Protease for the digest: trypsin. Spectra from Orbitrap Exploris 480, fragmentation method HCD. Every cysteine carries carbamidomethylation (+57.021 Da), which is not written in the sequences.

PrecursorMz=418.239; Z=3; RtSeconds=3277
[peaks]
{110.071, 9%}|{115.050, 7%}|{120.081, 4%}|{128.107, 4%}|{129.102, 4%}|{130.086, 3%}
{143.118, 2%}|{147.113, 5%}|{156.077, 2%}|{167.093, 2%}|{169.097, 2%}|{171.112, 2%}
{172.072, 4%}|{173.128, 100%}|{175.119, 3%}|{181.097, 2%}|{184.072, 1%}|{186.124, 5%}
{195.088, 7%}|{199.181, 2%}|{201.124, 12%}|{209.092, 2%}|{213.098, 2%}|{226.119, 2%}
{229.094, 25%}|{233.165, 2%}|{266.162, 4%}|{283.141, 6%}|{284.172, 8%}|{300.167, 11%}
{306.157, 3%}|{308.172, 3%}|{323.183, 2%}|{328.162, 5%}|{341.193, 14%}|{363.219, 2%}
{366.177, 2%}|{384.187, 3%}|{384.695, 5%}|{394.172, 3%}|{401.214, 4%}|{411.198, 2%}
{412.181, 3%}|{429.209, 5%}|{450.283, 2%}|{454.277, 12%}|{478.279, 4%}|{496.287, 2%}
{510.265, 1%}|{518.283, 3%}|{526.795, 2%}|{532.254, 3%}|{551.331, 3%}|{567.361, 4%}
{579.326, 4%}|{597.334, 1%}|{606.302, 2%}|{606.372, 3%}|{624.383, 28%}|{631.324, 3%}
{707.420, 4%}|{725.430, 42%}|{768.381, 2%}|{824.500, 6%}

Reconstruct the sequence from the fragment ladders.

Precursor m/z 418.239 at 3+ works out to 1251.695 Da neutral mass.

y ions: C-terminus first, starting mass water plus a proton (19.018):
y1 147.113: +128.095 = K
y2 284.172: +137.059 = H
y3 341.193: +57.021 = G
y4 454.277: +113.084 = L/I
y5 567.361: +113.084 = L/I
y6 624.383: +57.022 = G
y7 725.430: +101.047 = T
y8 824.500: +99.070 = V
How far from the last y ion to MH+? 428.20 = residues not identified by this step

b ions: N-terminus first, starting mass one proton (1.007):
b2 201.124: +200.117 = possibly L/I + S, or T + V
b(n) 429.209: +228.085 = possibly M + P, or N + N

Reading, N- to C-terminus: (200.117 Da)(228.085 Da)VTGLLGHK (unresolved stretches are given as masses). Mass does not tell L from I, so L stands for either.

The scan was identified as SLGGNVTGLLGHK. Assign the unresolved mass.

200.117 Da is SL, whose residues add up to 200.116.
228.085 Da is GGN, whose residues add up to 228.086.
The peptide's calculated mass is 1251.694 Da.

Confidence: 99%
What each peak is:
y1: 147.113
y2: 284.172
y3: 341.193
y4: 454.277
y5: 567.361
y6: 624.383
y7: 725.430
y7(2+): 363.219
y8: 824.500
y11(2+): 526.795
b2: 201.124
b5: 429.209
y1-H2O: 129.102
y1-NH3: 130.086
y2-H2O: 266.162
y3-H2O: 323.183
y7-H2O: 707.420
y11-NH3(2+): 518.283
b5-H2O: 411.198
b5-NH3: 412.181
b6-H2O: 510.265
a2: 173.128
a5: 401.214
internal GG: 115.050
internal LG-CO: 143.118
internal GH-CO: 167.093
internal LG: 171.112
internal GN: 172.072
internal GH: 195.088
internal GGN: 229.094
internal LGH: 308.172
internal GGNV: 328.162
immonium H: 110.071